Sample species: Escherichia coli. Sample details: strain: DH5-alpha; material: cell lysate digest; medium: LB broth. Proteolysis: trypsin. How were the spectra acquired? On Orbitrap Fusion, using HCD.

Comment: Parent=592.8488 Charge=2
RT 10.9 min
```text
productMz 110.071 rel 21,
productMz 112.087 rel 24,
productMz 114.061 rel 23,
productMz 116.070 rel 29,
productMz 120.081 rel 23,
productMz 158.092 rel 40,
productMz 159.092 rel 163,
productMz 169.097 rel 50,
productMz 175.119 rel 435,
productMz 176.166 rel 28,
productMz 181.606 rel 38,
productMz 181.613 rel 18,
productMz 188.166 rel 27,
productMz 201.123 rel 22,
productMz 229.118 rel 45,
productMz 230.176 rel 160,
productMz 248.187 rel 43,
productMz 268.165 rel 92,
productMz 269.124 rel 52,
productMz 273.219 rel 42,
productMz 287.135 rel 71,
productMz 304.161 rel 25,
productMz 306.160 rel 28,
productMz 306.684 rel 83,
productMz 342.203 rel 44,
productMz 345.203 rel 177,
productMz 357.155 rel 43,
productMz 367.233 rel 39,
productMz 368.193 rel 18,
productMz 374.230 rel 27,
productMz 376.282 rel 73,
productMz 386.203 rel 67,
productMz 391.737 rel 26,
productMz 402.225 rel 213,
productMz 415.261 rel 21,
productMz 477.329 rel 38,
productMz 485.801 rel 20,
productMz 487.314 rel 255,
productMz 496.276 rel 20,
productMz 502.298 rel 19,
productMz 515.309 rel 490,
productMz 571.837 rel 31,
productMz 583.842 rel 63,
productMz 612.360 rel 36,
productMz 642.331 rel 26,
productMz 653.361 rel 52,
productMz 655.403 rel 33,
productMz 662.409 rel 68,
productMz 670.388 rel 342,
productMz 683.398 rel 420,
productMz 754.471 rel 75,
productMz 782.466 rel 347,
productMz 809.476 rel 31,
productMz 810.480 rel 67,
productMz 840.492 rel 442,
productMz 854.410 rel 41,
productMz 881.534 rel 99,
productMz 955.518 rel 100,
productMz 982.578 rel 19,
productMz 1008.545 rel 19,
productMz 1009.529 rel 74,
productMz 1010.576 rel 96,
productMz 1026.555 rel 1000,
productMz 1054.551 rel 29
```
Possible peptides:
  [TMT6plex]-DGIPAVVER [0.99]
Formula: C49[13C]4H90N13[15N]O16 | Monoisotopic mass: 1183.6764 Da | Precursor mass error: +5.6 ppm | Explained intensity: 62% | Source protein: Large ribosomal subunit protein uL2 (rplB, P60424) | Precursor neutral mass: 1183.683 Da | Stretches of unproven order: none
Fragment ions:
```text
productMz 110.071 rel 21 assignment ?,
productMz 112.087 rel 24 assignment imm R-NH3,
productMz 114.061 rel 23 assignment ?,
productMz 116.070 rel 29 assignment ?,
productMz 120.081 rel 23 assignment ?,
productMz 158.092 rel 40 assignment y1-NH3+,
productMz 159.092 rel 163 assignment ?,
productMz 169.097 rel 50 assignment internal PA,
productMz 175.119 rel 435 assignment y1+,
productMz 176.166 rel 28 assignment ?,
productMz 181.606 rel 38 assignment ?,
productMz 181.613 rel 18 assignment ?,
productMz 188.166 rel 27 assignment ?,
productMz 201.123 rel 22 assignment internal VE-CO,
productMz 229.118 rel 45 assignment internal VE,
productMz 230.176 rel 160 assignment ?,
productMz 248.187 rel 43 assignment ?,
productMz 268.165 rel 92 assignment internal GIP,
productMz 269.124 rel 52 assignment ?,
productMz 273.219 rel 42 assignment ?,
productMz 287.135 rel 71 assignment y2-NH3+,
productMz 304.161 rel 25 assignment y2+,
productMz 306.160 rel 28 assignment ?,
productMz 306.684 rel 83 assignment ?,
productMz 342.203 rel 44 assignment ?,
productMz 345.203 rel 177 assignment b1+,
productMz 357.155 rel 43 assignment ?,
productMz 367.233 rel 39 assignment internal PAVV,
productMz 368.193 rel 18 assignment ?,
productMz 374.230 rel 27 assignment a2+,
productMz 376.282 rel 73 assignment ?,
productMz 386.203 rel 67 assignment y3-NH3+,
productMz 391.737 rel 26 assignment ?,
productMz 402.225 rel 213 assignment b2+,
productMz 415.261 rel 21 assignment ?,
productMz 477.329 rel 38 assignment ?,
productMz 485.801 rel 20 assignment ?,
productMz 487.314 rel 255 assignment a3+,
productMz 496.276 rel 20 assignment internal PAVVE,
productMz 502.298 rel 19 assignment y4+,
productMz 515.309 rel 490 assignment b3+,
productMz 571.837 rel 31 assignment ?,
productMz 583.842 rel 63 assignment prec-H2O++,
productMz 612.360 rel 36 assignment b4+,
productMz 642.331 rel 26 assignment ?,
productMz 653.361 rel 52 assignment y6-NH3+,
productMz 655.403 rel 33 assignment a5+,
productMz 662.409 rel 68 assignment ?,
productMz 670.388 rel 342 assignment y6+,
productMz 683.398 rel 420 assignment b5+,
productMz 754.471 rel 75 assignment a6+,
productMz 782.466 rel 347 assignment b6+,
productMz 809.476 rel 31 assignment ?,
productMz 810.480 rel 67 assignment ?,
productMz 840.492 rel 442 assignment y8+,
productMz 854.410 rel 41 assignment ?,
productMz 881.534 rel 99 assignment b7+,
productMz 955.518 rel 100 assignment ?,
productMz 982.578 rel 19 assignment a8+,
productMz 1008.545 rel 19 assignment ?,
productMz 1009.529 rel 74 assignment ?,
productMz 1010.576 rel 96 assignment b8+,
productMz 1026.555 rel 1000 assignment ?,
productMz 1054.551 rel 29 assignment ?
```